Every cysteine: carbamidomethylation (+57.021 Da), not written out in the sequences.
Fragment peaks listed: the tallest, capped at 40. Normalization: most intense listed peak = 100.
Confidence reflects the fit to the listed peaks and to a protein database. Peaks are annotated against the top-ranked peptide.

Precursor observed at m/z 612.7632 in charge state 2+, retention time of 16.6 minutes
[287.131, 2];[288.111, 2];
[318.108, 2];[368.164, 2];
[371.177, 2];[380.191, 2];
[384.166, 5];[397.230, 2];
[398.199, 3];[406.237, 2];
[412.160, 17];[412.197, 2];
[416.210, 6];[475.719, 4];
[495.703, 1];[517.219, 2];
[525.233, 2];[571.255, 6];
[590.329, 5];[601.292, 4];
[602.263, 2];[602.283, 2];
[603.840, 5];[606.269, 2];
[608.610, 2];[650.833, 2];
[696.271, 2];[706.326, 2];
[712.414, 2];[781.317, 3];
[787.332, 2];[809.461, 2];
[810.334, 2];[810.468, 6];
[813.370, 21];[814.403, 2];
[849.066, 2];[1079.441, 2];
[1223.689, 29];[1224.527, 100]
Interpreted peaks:
m/z 416.21: y4
m/z 601.29: y6
m/z 813.37: y8
m/z 475.72: y9++
m/z 412.16: b3
m/z 398.20: y4-H2O
m/z 384.17: a3
m/z 1224.53: parent
Rank 1: (-17.03)-QYHPDANPGDK (very likely)
Chemical formula: C53H73N15O19
Precursor mass error: -7.2 ppm
Matched intensity: 61%
Source protein: DnaJ-class molecular chaperone (CCNA_02860, A0A0H3CBN0)
Residues whose order the peaks leave open: Q1-Y2, P4-D5, A6-N7, P8-K11

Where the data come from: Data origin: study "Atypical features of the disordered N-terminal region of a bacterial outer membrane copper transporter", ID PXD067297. Taxonomy: Caulobacter vibrioides NA1000. Recorded for this sample: strain: NA1000; medium: PYE. The proteins had been digested by trypsin. The instrument used was timsTOF Pro.